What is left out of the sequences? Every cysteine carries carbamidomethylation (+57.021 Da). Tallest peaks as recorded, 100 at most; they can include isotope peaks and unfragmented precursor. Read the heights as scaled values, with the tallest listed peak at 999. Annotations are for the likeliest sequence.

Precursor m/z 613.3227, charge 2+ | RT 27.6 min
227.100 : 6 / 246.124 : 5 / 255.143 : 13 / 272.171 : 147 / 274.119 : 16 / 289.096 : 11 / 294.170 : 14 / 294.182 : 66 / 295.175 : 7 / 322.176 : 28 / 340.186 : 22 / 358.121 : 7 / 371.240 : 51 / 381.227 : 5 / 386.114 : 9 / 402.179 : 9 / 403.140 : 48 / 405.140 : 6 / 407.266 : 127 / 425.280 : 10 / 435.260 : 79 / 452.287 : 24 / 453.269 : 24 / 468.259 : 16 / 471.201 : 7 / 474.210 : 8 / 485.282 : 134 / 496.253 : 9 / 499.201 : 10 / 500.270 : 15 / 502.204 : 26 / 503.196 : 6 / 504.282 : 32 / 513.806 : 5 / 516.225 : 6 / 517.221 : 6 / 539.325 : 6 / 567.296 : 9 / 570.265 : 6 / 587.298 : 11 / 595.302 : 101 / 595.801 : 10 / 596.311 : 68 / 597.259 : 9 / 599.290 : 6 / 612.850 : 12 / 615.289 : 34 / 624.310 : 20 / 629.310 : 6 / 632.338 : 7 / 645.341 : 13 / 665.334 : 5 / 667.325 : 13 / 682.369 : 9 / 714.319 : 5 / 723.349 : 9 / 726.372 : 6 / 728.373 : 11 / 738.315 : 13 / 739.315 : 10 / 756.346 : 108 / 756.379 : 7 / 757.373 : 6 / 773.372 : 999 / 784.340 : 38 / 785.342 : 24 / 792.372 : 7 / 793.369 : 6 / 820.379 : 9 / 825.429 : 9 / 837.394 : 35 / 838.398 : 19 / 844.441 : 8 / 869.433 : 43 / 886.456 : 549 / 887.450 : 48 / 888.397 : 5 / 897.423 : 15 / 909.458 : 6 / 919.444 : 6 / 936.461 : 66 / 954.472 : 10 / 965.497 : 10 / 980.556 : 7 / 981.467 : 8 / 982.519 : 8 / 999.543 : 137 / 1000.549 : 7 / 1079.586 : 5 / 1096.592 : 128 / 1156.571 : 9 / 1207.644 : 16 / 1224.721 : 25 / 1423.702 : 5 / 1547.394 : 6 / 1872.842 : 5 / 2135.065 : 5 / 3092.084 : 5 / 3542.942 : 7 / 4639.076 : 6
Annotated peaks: b2 (227.100), internal-IC-28 (246.124), y2-17 (255.143), y2 (272.171), internal-IC (274.119), internal-CQ (289.096), b3-18 (322.176), b3 (340.186), y3 (371.240), internal-ICQ (402.179), internal-CQN (403.140), b4-18 (435.260), b4 (453.269), y4-17 (468.259), y4 (485.282), y8^2 (500.270), internal-CQNV (502.204), internal-ICQN (516.225), b6-18 (723.349), y6-17 (756.346), y6 (773.372), b7-18 (837.394), b7-18 isotope (838.398), y7-17 (869.433), y7 (886.456), b8-18 (936.461), b8 (954.472), y8-17 (982.519), y8 (999.543), y8 isotope (1000.549), y9 (1096.592)
Peptide call: EPIICQNVPR
ID confidence: almost certain, 99%
Mods: only the fixed ones | Theoretical neutral mass: 1224.6285 Da | Explained intensity: 72% | Cleavages seen: 7 of 9 | Protein match: Isocitrate dehydrogenase [NADP] (CCNA_02607, A0A0H3C9I5) | Taxon: Caulobacter vibrioides | Order taken from the database: C5-Q6, P9-R10

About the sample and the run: Sample from Caulobacter vibrioides NA1000. Recorded for this sample: strain: NA1000; material: whole cells. enzyme=trypsin. For these measurements the instrument was timsTOF Pro.